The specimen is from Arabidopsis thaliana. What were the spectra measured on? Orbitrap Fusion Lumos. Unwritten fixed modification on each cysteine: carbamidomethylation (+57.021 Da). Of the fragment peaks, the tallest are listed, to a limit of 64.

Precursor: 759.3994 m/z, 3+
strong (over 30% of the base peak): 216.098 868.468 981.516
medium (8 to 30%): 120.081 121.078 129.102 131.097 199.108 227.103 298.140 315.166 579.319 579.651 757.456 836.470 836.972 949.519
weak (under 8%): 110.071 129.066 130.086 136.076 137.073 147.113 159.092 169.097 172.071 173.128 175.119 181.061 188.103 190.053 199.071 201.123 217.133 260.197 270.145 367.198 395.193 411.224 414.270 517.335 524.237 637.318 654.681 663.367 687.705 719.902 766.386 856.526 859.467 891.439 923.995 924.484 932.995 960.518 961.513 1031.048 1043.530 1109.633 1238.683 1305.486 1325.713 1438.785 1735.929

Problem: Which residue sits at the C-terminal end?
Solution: Lysine (K)

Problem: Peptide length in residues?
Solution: 21 amino acid residues.

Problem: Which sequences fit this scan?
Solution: TNVPEPAELSEFM[+15.9949]AKVSGLLK
Conf.: firm

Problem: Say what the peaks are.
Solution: 147.113 y1, 260.197 y2, 517.335 y5, 1109.633 y10, 1238.683 y11, 1325.713 y12, 663.367 y12^2, 719.902 y13^2, 1735.929 y16, 868.468 y16^2, 932.995 y17^2, 981.516 y18^2, 654.681 y18^3, 1031.048 y19^2, 687.705 y19^3, 216.098 b2, 315.166 b3, 129.102 y1-H2O, 130.086 y1-NH3, 836.470 y16-CH4SO^2, 859.467 y16-H2O^2, 924.484 y17-NH3^2, 949.519 y18-CH4SO^2, 199.071 b2-NH3, 298.140 b3-NH3, 395.193 b4-NH3, 524.237 b5-NH3, 188.103 a2, 169.097 PA internal, 173.128 LS-CO internal, 199.108 PE-CO internal, 201.123 LS internal, 227.103 PE internal, 411.224 PAEL internal, 637.318 PEPAEL internal, 120.081 immonium F, 836.972 y16-CH4SO^2 isotope